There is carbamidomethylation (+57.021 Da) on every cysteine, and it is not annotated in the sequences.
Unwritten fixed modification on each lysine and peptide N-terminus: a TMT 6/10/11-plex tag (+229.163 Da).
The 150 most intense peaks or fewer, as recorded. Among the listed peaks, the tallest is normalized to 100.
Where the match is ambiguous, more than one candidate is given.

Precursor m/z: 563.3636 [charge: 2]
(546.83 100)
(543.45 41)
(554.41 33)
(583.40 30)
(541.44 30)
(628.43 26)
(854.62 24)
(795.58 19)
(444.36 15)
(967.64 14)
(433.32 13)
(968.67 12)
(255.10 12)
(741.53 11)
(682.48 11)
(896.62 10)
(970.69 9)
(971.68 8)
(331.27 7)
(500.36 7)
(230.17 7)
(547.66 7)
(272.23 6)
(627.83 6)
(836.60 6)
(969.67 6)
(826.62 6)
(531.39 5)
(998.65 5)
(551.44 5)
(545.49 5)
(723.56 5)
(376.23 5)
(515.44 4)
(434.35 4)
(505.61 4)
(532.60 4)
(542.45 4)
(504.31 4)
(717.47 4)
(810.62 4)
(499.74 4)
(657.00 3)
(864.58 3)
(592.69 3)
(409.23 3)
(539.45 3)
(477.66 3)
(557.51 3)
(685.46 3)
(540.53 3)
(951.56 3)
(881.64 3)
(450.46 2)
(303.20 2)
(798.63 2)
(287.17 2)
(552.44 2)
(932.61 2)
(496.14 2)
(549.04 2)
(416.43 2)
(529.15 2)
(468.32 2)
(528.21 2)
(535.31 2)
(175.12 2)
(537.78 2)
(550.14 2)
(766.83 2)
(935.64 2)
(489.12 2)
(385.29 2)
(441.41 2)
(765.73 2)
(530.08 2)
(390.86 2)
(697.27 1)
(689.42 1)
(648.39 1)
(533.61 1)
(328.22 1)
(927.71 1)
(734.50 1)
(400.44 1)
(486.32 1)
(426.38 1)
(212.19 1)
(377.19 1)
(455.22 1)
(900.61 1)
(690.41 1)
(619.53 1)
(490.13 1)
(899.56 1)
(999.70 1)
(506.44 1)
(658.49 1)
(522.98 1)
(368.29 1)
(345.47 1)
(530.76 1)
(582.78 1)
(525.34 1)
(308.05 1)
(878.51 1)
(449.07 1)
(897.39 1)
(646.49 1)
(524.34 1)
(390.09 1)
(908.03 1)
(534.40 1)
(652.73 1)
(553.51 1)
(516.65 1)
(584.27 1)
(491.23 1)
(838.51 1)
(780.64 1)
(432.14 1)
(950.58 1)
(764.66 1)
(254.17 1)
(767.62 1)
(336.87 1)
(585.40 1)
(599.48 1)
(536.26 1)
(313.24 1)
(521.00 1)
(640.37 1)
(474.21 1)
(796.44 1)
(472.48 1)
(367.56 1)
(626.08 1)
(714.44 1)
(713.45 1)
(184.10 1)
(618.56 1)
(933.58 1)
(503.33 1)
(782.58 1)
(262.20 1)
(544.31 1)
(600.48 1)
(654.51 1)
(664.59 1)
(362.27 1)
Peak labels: 255.10 y2-NH3, 272.23 y2, 303.20 a1, 331.27 b1, 416.43 a2, 444.36 b2, 468.32 y4-H2O, 515.44 a3, 543.45 b3, 544.31 b3 iso1, 554.41 precursor-H2O^2, 583.40 y5, 584.27 y5 iso1, 682.48 y6, 723.56 b5-H2O, 741.53 b5, 795.58 y7, 796.44 y7 iso1, 826.62 a6, 836.60 b6-H2O, 854.62 b6
Candidates, best first:
1. TLVPTIPR (confidence 99%)
Molecular formula: C49[13C]4H93N12[15N]O13
Mass error: +0.5 ppm
Share of listed intensity explained: 35%
Backbone bonds with an ion: 5 of 7
Organism: Homo sapiens
Order taken from the database: P4-T5, P7-R8

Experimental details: Species sampled: Homo sapiens. Experimental condition: run type: fraction series; strain: Jurkat; material: cells; health: T-cell acute lymphoblastic leukemia cell line; time: 4 hours; tmt channels: vehicle (DMSO) x3, ALV1 1 µM, ALV2 1 µM; fraction: 15. The digest was prepared with trypsin. Fragmentation: CID; instrument: Orbitrap Fusion Lumos. MS2 resolution: low (0.5 m/z tolerance).